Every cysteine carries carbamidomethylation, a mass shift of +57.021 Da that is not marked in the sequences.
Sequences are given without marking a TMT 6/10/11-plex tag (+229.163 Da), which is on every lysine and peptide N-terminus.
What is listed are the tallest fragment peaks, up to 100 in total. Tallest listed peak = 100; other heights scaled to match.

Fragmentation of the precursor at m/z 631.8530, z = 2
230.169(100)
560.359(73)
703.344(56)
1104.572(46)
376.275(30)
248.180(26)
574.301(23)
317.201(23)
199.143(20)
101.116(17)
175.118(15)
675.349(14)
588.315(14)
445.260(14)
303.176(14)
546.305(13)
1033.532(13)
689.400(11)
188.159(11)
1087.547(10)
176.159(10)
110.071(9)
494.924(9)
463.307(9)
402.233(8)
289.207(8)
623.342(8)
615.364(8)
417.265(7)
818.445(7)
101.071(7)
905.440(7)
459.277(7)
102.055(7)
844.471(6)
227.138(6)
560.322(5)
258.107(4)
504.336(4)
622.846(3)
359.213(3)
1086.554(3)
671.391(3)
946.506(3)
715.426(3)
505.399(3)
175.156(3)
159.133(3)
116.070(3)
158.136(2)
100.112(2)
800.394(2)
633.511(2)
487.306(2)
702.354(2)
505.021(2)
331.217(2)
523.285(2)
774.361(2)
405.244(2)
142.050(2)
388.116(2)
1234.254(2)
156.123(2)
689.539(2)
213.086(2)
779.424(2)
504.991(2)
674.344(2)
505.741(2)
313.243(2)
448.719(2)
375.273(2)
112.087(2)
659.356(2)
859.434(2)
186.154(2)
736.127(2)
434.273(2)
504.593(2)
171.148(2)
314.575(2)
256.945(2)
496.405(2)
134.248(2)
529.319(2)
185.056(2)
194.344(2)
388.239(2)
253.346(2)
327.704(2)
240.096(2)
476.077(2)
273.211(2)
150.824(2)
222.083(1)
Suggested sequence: SQEEPSK
How sure: confident, 99%
Alternatives: n/a
Modifications: only the fixed ones | Molecular formula: C48[13C]8H93N11[15N]2O19 | Error: -0.4 ppm | Bond coverage: 6 of 6 | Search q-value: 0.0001 | Protein: Integrator complex subunit 10 (INTS10, Q9NVR2) | Protein's organism: Homo sapiens
Peak identities:
ion	m/z
Imm-Q	101.071
Imm-E	102.055
whole tag	230.169
a1+	289.207
b1+	317.201
y1+	376.275
a2+	417.265
b2+	445.260
y2+	463.307
a3+	546.305
y3+	560.359
b3+	574.301
p-H2O++	622.846
p-NH3++	623.342
y4-H2O+	671.391
a4+	675.349
y4+	689.400
b4+	703.344
b5+	800.394
y5+	818.445
y6+	946.506

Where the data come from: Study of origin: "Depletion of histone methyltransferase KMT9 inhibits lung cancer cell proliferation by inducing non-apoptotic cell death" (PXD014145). The biological material was derived from Homo sapiens. Sample details: strain: A549; material: cells; time: 3 days after transfection; medium: DMEM with 10% fetal calf serum; mixed conditions: siControl and siKMT9alpha knock-down, 4 replicates each. Digestion protease: trypsin. Note that the data were acquired on Q Exactive with HCD fragmentation.